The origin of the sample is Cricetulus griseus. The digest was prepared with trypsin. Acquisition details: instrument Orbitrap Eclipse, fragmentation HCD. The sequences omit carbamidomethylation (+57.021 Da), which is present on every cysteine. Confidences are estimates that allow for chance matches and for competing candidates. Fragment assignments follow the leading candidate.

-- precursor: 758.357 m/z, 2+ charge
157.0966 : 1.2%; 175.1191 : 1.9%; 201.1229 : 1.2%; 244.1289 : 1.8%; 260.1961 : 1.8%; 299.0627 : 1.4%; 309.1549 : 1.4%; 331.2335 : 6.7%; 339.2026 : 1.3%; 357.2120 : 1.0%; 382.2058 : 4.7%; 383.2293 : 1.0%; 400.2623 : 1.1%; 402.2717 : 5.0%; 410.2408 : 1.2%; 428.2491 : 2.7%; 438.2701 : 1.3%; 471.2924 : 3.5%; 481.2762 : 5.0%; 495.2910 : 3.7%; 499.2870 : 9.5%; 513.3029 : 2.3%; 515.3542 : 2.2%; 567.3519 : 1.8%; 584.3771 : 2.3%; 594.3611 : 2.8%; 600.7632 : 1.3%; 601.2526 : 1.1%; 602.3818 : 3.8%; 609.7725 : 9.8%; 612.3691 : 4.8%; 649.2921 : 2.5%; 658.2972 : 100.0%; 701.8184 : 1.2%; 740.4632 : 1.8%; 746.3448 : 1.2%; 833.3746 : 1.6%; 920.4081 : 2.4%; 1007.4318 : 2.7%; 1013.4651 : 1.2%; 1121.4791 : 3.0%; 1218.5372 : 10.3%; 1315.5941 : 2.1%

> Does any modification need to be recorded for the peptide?
No.

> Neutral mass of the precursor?
Neutral mass = 2 × (m/z − 1.00728) = 1514.699 Da.

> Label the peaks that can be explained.
y1 +R at 175.12; y6 at 746.34; y7 +S at 833.37; y8 +S at 920.41; y9 +S at 1007.43; y10 +N at 1121.48; y11 +P at 1218.54; y11^2 at 609.77; y12 +P at 1315.59; y12^2 at 658.30; y13^2 +S at 701.82; b2 +LS at 201.12; y11-H2O^2 at 600.76; y11-NH3^2 at 601.25; y12-H2O^2 at 649.29; int(PPN) at 309.15

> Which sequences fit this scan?
LSPPNSSSSSFSYR (very strong, 99%)

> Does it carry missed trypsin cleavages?
It has none.

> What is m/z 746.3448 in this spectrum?
At m/z 746.3448: y6, corresponding to the last 6 residues (SSFSYR), charge 1+.

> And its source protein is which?
Emerin (Emd, A0A061HX07), residues 48 to 61.

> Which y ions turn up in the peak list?
y1, y6, y7, y8, y9, y10, y11, y12 and y13.